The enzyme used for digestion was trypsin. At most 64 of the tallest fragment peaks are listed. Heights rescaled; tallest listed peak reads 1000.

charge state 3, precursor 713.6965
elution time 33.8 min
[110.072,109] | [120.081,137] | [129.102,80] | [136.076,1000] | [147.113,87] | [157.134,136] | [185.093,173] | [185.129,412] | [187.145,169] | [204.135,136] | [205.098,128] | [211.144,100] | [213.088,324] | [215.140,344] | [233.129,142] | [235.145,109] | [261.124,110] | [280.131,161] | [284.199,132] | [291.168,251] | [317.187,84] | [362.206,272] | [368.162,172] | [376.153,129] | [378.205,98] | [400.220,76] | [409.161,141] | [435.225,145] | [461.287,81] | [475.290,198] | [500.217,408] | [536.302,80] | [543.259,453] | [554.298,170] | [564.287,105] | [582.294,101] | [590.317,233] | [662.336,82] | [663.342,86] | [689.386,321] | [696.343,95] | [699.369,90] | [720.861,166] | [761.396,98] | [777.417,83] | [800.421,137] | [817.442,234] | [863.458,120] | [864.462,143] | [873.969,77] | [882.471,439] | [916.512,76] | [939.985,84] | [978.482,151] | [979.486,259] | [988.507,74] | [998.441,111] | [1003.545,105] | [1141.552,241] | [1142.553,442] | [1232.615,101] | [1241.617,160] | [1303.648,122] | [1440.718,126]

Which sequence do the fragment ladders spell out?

The precursor at m/z 713.6965 with charge 3+ has a neutral mass of 2138.068 Da.

y series, C-terminal end first, starting from the mass of water plus a proton (19.018):
y1 147.113: +128.095 = K
y2 204.135: +57.022 = G
y3 291.168: +87.033 = S
y4 362.206: +71.038 = A
y5 475.290: +113.084 = L/I
y6 590.317: +115.027 = D
y7 689.386: +99.069 = V
y8 817.442: +128.056 = Q
y9 916.512: +99.070 = V
y10 1003.545: +87.033 = S
y12 1232.615: +229.070 = a gap that may be D + N (this step gives no order)
y13 1303.648: +71.033 = A
y14 1440.718: +137.070 = H
Last y -> MH+ (whole peptide): 698.36 = residues not identified by this step

Starting from a proton (1.007), the b series reads from the N-terminus:
b2 261.124: +260.117 = a gap that may be L/I + M(+15.99), or P + Y (this step gives no order)
b3 376.153: +115.029 = D
b? 699.369: +323.216 = residues not identified by this step

Sequence with mass gaps: <260.117>D<323.216>HA<229.070>SVQVDLASGK. Leu and Ile weigh the same, so both are written L.

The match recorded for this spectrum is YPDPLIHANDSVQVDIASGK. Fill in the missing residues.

YP weighs 260.116, for the gap of 260.117.
PLI weighs 323.221, for the gap of 323.216.
ND weighs 229.070, for the gap of 229.070.
The whole peptide comes to 2138.064 Da, against 2138.068 measured.

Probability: 99%
Assignments: imm. H 110.07 | y_1-H2O+ 129.10 | imm. Y 136.08 | y_1+ 147.11 | IA-CO internal 157.13 | PD-CO internal 185.09 | IA internal 185.13 | y_2+ 204.14 | PL internal 211.14 | PD internal 213.09 | a_2+ 233.13 | b_2+ 261.12 | y_3+ 291.17 | y_4+ 362.21 | b_3+ 376.15 | y_8-H2O++ 400.22 | PLIH internal 461.29 | y_5+ 475.29 | y_6+ 590.32 | y_7+ 689.39 | b_6+ 699.37 | y_14++ 720.86 | y_8-NH3+ 800.42 | y_8+ 817.44 | y_17++ 882.47 | y_9+ 916.51 | y_18++ 939.99 | y_19++ 988.51 | y_10+ 1003.55 | y_12+ 1232.62 | y_13+ 1303.65 | y_14+ 1440.72